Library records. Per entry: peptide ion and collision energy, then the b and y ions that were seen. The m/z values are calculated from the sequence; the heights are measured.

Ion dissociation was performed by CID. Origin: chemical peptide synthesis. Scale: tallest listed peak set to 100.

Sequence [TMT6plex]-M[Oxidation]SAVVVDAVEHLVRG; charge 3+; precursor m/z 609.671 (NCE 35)
232.140 8% y2
291.180 15% y5++
331.209 31% y3
355.701 8% y6++
405.235 15% y7++
440.754 69% y8++
444.293 46% y4
498.267 31% y9++
535.275 38% b3
547.801 38% y10++
581.352 100% y5
597.336 15% y11++
634.343 92% b4
692.361 46% b11++
710.394 92% y6
733.412 92% b5
748.903 54% b12++
798.437 46% b13++
809.463 54% y7
832.480 15% b6
880.500 31% y8
947.507 31% b7
995.527 38% y9
1018.544 23% b8
1094.595 15% y10

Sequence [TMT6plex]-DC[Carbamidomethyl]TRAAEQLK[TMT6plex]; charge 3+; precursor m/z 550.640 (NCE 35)
345.197 20% b1
376.276 35% y1
381.692 15% b4++
409.253 8% y5++
417.210 3% b5++
444.771 5% y6++
452.729 8% b6++
489.360 29% y2
505.228 8% b2
517.250 38% b7++
522.822 5% y7++
573.346 6% y8++
581.280 18% b8++
606.275 5% b3
617.418 32% y3
637.822 12% b9++
653.361 53% y9++
746.461 100% y4
762.377 3% b4
817.498 11% y5
888.535 11% y6

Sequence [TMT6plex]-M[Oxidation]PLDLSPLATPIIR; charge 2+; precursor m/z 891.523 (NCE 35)
377.206 23% b1
474.258 1% b2
498.340 9% y4
540.842 1% y10++
587.342 3% b3
598.356 1% y11++
599.388 6% y5
670.425 5% y6
702.369 41% b4
703.424 10% y13++
815.453 8% b5
880.561 17% y8
902.485 6% b6
967.594 16% y9
1080.678 100% y10
1112.622 2% b8
1183.659 6% b9
1195.704 10% y11
1284.707 8% b10
1308.789 2% y12
1405.841 74% y13
1494.844 1% b12
1607.928 5% b13

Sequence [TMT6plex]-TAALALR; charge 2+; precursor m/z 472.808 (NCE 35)
175.119 30% y1
272.184 2% y5++
288.203 3% y2
331.218 12% b1
359.240 4% y3
402.255 18% b2
473.292 7% b3
543.361 10% y5
586.376 53% b4
614.398 26% y6
657.413 100% b5
770.497 41% b6

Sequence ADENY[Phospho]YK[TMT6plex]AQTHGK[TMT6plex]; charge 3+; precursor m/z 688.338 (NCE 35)
285.682 20% y3++
316.114 2% b3
336.206 12% y4++
376.276 20% y1
400.235 4% y5++
430.157 5% b4
433.297 77% y2
435.753 14% y6++
570.356 55% y3
597.258 13% b7++
614.382 77% y7++
632.776 15% b8++
671.404 100% y4
673.187 36% b5
695.914 20% y8++
696.805 7% b9++
747.329 12% b10++
799.462 12% y5
815.859 21% b11++
817.429 15% y9++
836.250 6% b6
844.369 9% b12++
870.500 14% y6
874.450 10% y10++
938.972 1% y11++
1193.508 7% b7
1264.545 10% b8
1392.603 6% b9
1493.651 1% b10

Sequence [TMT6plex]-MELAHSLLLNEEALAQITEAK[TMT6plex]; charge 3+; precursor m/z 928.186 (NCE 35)
361.211 2% b1
376.276 51% y1
395.747 1% y5++
406.220 2% b5++
447.313 30% y2
449.736 4% b6++
459.777 8% y6++
490.253 18% b2
495.295 2% y7++
506.278 3% b7++
551.837 2% y8++
562.820 9% b8++
576.355 18% y3
587.356 3% y9++
603.337 6% b3
619.362 11% b9++
651.877 4% y10++
674.374 5% b4
676.384 6% b10++
677.403 49% y4
716.398 7% y11++
740.905 14% b11++
773.420 7% y12++
790.487 31% y5
811.433 12% b5
829.962 10% y13++
840.945 38% b13++
886.504 17% y14++
897.487 58% b14++
898.465 74% b6
918.546 31% y6
933.006 10% b15++
943.046 10% y15++
986.562 9% y16++
989.583 31% y7
997.035 31% b16++
1011.549 5% b7
1053.577 78% b17++
1055.091 24% y17++
1090.610 10% y18++
1102.667 6% y8
1104.101 18% b18++
1124.634 9% b8
1147.152 34% y19++
1168.622 69% b19++
1173.704 6% y9
1204.141 100% b20++
1211.673 6% y20++
1237.718 5% b9
1302.747 4% y10
1351.760 3% b10
1431.789 5% y11
1480.803 8% b11
1545.832 5% y12
1609.846 2% b12
1680.883 2% b13
1793.967 1% b14

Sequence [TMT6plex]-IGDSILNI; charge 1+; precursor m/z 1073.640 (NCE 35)
343.254 7% b1
400.276 5% b2
515.303 100% b3
602.335 43% b4
715.419 70% b5
731.393 1% y7
828.503 82% b6
942.546 82% b7

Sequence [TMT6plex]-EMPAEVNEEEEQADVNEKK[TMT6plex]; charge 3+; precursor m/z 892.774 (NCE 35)
359.213 17% b1
374.232 8% y4++
376.276 23% y1
423.766 23% y5++
481.279 12% y6++
490.253 37% b2
504.371 25% y2
516.798 10% y7++
580.827 8% y8++
587.306 2% b3
633.413 17% y3
645.349 13% y9++
658.343 21% b4
709.870 12% y10++
747.456 56% y4
774.391 12% y11++
787.386 100% b5
838.912 8% y12++
846.525 38% y5
886.454 4% b6
945.468 17% y14++
961.552 48% y6
1000.497 25% b7
1009.989 2% y15++
1032.589 37% y7
1045.508 4% y16++
1094.034 38% y17++
1129.540 29% b8
1151.023 4% b18++
1159.555 13% y18++
1160.647 23% y8
1258.582 25% b9
1289.690 10% y9
1387.625 17% b10
1418.732 6% y10
1516.667 12% b11
1547.775 4% y11
1644.726 4% b12
1715.763 2% b13
1830.790 8% b14
1929.859 2% b15

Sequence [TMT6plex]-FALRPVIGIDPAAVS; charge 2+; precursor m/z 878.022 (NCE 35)
444.245 2% y5
542.347 1% b8++
598.889 2% b9++
656.403 100% b10++
704.929 1% b11++
717.461 2% b4
740.448 12% b12++
775.966 39% b13++
825.501 33% b14++
1026.666 2% b7
1196.772 2% b9
1311.799 9% b10

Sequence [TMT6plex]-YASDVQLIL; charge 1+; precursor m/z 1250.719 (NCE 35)
393.234 2% b1
464.271 2% b2
551.303 2% b3
666.330 30% b4
765.398 17% b5
893.457 37% b6
1006.541 73% b7
1119.625 100% b8

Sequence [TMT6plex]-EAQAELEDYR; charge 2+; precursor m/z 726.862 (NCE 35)
338.182 62% y2
359.213 4% b1
430.250 2% b2
453.209 3% y3
558.308 4% b3
629.346 4% b4
695.336 7% y5
758.388 10% b5
824.378 1% y6
871.472 5% b6
895.416 3% y7
1000.515 8% b7
1023.474 1% y8
1094.511 6% y9
1115.542 100% b8
1278.605 2% b9

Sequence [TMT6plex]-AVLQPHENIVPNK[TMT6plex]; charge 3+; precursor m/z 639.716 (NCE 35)
301.207 2% b1
376.276 6% y1
400.276 3% b2
438.269 7% b6++
490.319 2% y2
502.790 21% b7++
513.360 6% b3
559.811 33% b8++
587.371 100% y3
590.338 2% y8++
616.353 93% b9++
641.418 3% b4
665.888 79% b10++
686.440 29% y4
799.524 5% y5
875.530 3% b6
913.567 8% y6
1042.609 3% y7

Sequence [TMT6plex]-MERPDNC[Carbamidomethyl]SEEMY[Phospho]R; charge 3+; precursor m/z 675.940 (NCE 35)
323.681 7% b3++
361.211 4% b1
372.207 2% b4++
418.149 5% y2
429.721 100% b5++
447.657 1% y6++
486.742 8% b6++
490.253 11% b2
527.672 2% y7++
549.189 22% y3
566.758 6% b7++
584.694 3% y8++
610.273 7% b8++
642.207 11% y9++
646.354 28% b3
690.733 2% y10++
739.316 49% b10++
743.407 1% b4
768.784 5% y11++
804.836 28% b11++
807.274 5% y5
833.305 1% y12++
858.434 5% b5
894.306 14% y6
926.351 20% b12++
1054.337 2% y7
1168.380 23% y8
1283.407 1% y9
1380.460 2% y10

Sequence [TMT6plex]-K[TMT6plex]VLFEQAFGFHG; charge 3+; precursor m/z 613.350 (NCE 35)
213.098 8% y2
294.218 3% b1++
343.752 5% b2++
360.167 1% y3
382.180 1% y7++
400.294 7% b3++
417.188 3% y4
473.828 4% b4++
538.349 8% b5++
564.257 3% y5
587.428 2% b1
602.379 15% b6++
635.294 1% y6
637.897 40% b7++
711.431 26% b8++
739.942 100% b9++
799.581 40% b3
813.476 62% b10++
892.395 1% y8
1039.463 2% y9
1075.692 1% b5